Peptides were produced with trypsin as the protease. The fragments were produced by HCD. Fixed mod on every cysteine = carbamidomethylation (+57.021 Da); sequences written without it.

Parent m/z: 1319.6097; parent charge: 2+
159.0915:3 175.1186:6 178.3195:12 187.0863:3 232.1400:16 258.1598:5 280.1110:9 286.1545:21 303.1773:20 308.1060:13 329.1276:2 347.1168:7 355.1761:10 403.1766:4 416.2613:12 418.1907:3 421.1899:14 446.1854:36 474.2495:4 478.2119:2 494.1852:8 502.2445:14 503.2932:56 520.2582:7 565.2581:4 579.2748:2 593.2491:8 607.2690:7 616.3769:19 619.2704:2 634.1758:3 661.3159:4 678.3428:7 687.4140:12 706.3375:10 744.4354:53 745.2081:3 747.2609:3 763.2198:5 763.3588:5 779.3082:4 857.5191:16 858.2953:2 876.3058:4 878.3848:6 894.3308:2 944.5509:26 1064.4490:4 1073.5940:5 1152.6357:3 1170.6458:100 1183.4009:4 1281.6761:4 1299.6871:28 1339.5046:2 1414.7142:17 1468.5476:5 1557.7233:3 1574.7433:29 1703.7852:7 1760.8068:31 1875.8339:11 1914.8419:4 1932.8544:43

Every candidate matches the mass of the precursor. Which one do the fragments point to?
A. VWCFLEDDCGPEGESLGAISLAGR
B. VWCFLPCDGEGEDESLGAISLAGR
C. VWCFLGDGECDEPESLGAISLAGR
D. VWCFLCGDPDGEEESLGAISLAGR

VWCFLGDGECDEPESLGAISLAGR, listed as C. Tally of matched b and y ions: 16 for A, 16 for B, 28 for C and 16 for D.

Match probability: 90%
Fragment assignments: W immonium 159.0915, y1+ 175.1186, y2+ 232.1400, a2+ 258.1598, internal CF-CO 280.1110, b2+ 286.1545, y3+ 303.1773, internal CF 308.1060, internal WC 347.1168, y4+ 416.2613, a3+ 418.1907, internal CFL 421.1899, b3+ 446.1854, internal CFLG 478.2119, internal WCF 494.1852, y5+ 503.2932, a4+ 565.2581, b4+ 593.2491, internal WCFL 607.2690, y6+ 616.3769, a5+ 678.3428, y7+ 687.4140, b5+ 706.3375, y8+ 744.4354, b6+ 763.3588, y9+ 857.5191, b7+ 878.3848, y10+ 944.5509, b9+ 1064.4490, y11+ 1073.5940, y12-H2O+ 1152.6357, y12+ 1170.6458, y13-H2O+ 1281.6761, y13+ 1299.6871, b11+ 1339.5046, y14+ 1414.7142, b12+ 1468.5476, y15-NH3+ 1557.7233, y15+ 1574.7433, y16+ 1703.7852, y17+ 1760.8068, y18+ 1875.8339, y19-H2O+ 1914.8419, y19+ 1932.8544